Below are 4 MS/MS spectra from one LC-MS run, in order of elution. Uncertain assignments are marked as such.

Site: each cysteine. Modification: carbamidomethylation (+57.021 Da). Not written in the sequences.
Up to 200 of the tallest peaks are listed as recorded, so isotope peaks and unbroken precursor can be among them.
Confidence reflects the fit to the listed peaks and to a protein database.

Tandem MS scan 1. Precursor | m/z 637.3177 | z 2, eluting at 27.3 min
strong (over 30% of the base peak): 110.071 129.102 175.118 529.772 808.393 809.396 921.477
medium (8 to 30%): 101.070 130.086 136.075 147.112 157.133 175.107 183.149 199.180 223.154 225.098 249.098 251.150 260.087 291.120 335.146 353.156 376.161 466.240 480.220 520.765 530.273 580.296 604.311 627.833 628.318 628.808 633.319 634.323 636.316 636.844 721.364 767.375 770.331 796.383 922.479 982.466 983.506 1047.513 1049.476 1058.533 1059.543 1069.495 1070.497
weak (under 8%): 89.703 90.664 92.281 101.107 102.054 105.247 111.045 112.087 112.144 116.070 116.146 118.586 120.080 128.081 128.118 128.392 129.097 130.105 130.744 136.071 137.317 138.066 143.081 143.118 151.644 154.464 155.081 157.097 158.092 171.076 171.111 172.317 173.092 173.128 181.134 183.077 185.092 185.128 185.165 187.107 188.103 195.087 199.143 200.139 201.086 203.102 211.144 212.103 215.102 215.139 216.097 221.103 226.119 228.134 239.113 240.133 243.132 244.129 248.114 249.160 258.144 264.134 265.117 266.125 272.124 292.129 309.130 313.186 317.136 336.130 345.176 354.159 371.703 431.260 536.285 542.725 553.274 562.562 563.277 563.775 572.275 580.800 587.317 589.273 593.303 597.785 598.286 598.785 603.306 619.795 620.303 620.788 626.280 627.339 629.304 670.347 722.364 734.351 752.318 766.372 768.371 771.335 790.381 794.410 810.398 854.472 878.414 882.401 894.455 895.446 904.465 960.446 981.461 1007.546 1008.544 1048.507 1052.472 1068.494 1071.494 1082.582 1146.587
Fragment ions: 175.118 is y1 +R, 480.220 is y3 +SW[Dioxidation], 593.303 is y4 +L, 721.364 is y5 +Q, 808.393 is y6 +S, 921.477 is y7 +L, 1058.533 is y8 +H, 529.772 is y8^2+, 580.296 is y9^2+ +T, 216.097 is b2 +NT, 353.156 is b3 +H, 466.240 is b4 +L, 553.274 is b5 +S, 794.410 is b7 +QL, 158.092 is y1-17, 376.161 is y2-17, 790.381 is y6-18, 520.765 is y8-18^2+, 335.146 is b3-18, 336.130 is b3-17, 188.103 is a2, 628.808 is precursor-17^2+, 221.103 is int(TH-18), 223.154 is int(HL-28), 239.113 is int(TH), 251.150 is int(HL), 101.070 is imm Q, 110.071 is imm H, 112.087 is imm R-17, 354.159 is b3 isotope, 530.273 is y8^2+ isotope, 580.800 is y9^2+ isotope, 629.304 is precursor-17^2+ isotope, 722.364 is y5 isotope, 809.396 is y6 isotope, 810.398 is y6 2nd isotope, 922.479 is y7 isotope, 1059.543 is y8 isotope
What it could be:
#1 NTHLSQLSW[Dioxidation]R - 90%
Error: -0.2 ppm | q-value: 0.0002

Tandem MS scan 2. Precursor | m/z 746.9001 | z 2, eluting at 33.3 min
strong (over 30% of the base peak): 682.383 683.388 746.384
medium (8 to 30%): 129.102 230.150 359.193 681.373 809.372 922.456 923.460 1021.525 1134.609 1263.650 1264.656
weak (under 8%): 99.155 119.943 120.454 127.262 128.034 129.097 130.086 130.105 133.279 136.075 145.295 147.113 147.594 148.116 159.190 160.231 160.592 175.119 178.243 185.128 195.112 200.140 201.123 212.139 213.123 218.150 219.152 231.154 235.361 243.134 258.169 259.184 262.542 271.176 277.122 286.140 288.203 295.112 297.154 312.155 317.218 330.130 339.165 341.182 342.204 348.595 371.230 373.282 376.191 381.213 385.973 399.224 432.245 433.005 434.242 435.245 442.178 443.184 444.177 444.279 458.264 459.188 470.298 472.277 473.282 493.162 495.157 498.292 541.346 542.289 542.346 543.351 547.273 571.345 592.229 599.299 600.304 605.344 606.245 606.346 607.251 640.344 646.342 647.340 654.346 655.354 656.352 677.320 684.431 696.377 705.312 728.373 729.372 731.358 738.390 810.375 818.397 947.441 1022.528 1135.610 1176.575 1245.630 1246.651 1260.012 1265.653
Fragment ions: 147.113 is y1 +K, 218.150 is y2 +A, 317.218 is y3 +V, 432.245 is y4 +D, 547.273 is y5 +D, 646.342 is y6 +V, 809.372 is y7 +M[Dioxidation], 922.456 is y8 +I, 1021.525 is y9 +V, 1134.609 is y10 +L, 1263.650 is y11 +E, 696.377 is y12^2+ +K, 230.150 is b2 +TK, 359.193 is b3 +E, 472.277 is b4 +L, 571.345 is b5 +V, 684.431 is b6 +I, 1176.575 is b10, 129.102 is y1-18, 130.086 is y1-17, 200.140 is y2-18, 201.123 is y2-17, 1245.630 is y11-18, 212.139 is b2-18, 213.123 is b2-17, 341.182 is b3-18, 444.279 is a4, 543.351 is a5, 738.390 is precursor-17^2+, 286.140 is int(DVA), 330.130 is int(VDD), 342.204 is int(ELV), 371.230 is int(KEL), 376.191 is int(VIM[Dioxidation]), 470.298 is int(KELV), 493.162 is int(M[Dioxidation]VDD), 130.105 is y1-18 isotope, 148.116 is y1 isotope, 219.152 is y2 isotope, 231.154 is b2 isotope, 473.282 is b4 isotope, 647.340 is y6 isotope, 810.375 is y7 isotope, 923.460 is y8 isotope, 1022.528 is y9 isotope, 1135.610 is y10 isotope, 1264.656 is y11 isotope, 1265.653 is y11 2nd isotope
What it could be:
#1 TKELVIM[Dioxidation]VDDVAK - 90%
Error: +0.1 ppm | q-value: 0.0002

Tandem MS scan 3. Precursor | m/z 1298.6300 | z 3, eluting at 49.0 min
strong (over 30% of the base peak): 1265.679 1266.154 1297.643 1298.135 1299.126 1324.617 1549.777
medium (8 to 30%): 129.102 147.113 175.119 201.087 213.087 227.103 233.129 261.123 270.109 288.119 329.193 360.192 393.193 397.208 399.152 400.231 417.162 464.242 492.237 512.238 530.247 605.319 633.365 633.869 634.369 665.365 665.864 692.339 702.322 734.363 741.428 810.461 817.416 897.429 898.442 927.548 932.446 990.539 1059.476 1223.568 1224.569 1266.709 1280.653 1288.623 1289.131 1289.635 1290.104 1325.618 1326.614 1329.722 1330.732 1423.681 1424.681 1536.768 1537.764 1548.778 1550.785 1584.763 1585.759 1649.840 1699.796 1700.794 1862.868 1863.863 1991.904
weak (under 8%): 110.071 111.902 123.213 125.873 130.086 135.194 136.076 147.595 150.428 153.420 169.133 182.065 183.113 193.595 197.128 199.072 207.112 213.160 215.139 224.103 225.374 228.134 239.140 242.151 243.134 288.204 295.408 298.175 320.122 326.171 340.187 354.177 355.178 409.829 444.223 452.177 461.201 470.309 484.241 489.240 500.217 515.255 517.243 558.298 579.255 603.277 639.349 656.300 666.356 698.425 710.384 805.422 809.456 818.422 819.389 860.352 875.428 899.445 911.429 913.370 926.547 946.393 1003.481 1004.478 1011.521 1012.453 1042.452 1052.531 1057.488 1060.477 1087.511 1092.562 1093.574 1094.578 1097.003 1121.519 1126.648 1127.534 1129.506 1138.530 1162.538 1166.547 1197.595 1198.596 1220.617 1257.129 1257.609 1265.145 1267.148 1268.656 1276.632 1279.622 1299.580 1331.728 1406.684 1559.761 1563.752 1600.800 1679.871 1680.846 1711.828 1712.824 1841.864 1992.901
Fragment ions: 175.119 is y1 +R, 393.193 is y3 +AM[Oxidation], 579.255 is y5 +AD, 692.339 is y6 +L, 805.422 is y7 +L, 990.539 is y9 +GK, 1329.722 is y12 +PEI, 665.365 is y12^2+, 288.119 is b3 +ESA, 417.162 is b4 +E, 530.247 is b5 +I, 1862.868 is b17, 329.193 is y3-64, 444.223 is y4-64, 515.255 is y5-64, 741.428 is y7-64, 926.547 is y9-64, 633.365 is y12-64^2+, 1679.871 is y16-64, 1092.562 is y21-17^2+, 1220.617 is y23-18^2+, 199.072 is b2-18, 270.109 is b3-18, 399.152 is b4-18, 512.238 is b5-18, 136.076 is imm Y, 633.869 is y12-64^2+ isotope, 634.369 is y12-64^2+ 2nd isotope, 665.864 is y12^2+ isotope, 927.548 is y9-64 isotope, 1330.732 is y12 isotope, 1331.728 is y12 2nd isotope, 1863.863 is b17 isotope
What it could be:
#1 ESAEIVGDN[Deamidated]YDKIEQVATVSANNDPEIGKLLADAM[Oxidation]R via the M+1 peak - 35%
#2 ESAEIVGDNYDKIEQVATVSANN[Deamidated]DPEIGKLLADAM[Oxidation]R via the M+1 peak - 30%
#3 ESAEIVGDNYDKIEQ[Deamidated]VATVSANNDPEIGKLLADAM[Oxidation]R via the M+1 peak - 15%
#4 ESAEIVGDNYDKIEQVATVSAN[Deamidated]NDPEIGKLLADAM[Oxidation]R via the M+1 peak - 10%

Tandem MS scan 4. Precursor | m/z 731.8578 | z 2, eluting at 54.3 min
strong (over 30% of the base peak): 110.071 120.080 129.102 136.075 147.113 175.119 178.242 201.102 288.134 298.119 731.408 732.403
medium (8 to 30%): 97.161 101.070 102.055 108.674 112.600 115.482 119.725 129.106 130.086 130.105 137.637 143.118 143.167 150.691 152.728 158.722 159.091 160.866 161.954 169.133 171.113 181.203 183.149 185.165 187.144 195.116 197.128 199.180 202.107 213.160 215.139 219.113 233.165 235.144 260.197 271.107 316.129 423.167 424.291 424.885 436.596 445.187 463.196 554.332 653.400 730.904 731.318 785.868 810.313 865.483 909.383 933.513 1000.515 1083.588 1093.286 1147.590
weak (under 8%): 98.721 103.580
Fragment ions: 147.113 is y1 +K, 260.197 is y2 +L, 554.332 is y4 +FF, 653.400 is y5 +V, 1000.515 is y8 +AM[Oxidation]E, 1147.590 is y9 +F, 316.129 is b2 +[Acetyl]-WS, 463.196 is b3 +F, 810.313 is b6 +AM[Oxidation]E, 909.383 is b7 +V, 129.102 is y1-18, 130.086 is y1-17, 865.483 is y7-64, 1083.588 is y9-64, 298.119 is b2-18, 445.187 is b3-18, 201.102 is a1, 288.134 is a2, 219.113 is int(FA), 102.055 is imm E, 120.080 is imm F, 159.091 is imm W, 130.105 is y1-18 isotope, 202.107 is a1 isotope
What it could be:
#1 [Acetyl]-WSFAM[Oxidation]EVFFLK - 90%
Error: +0.5 ppm | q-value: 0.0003

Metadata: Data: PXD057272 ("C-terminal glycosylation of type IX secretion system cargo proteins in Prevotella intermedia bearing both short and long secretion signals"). The biological source of the sample is Prevotella intermedia ATCC 25611 = DSM 20706. The sample: strain: ATCC 25611; medium: brain-heart infusion and tryptic soy broth with hemin, vitamin K and cysteine; time: 24 h growth. Digested with trypsin. The measurements were made on Orbitrap Fusion Lumos.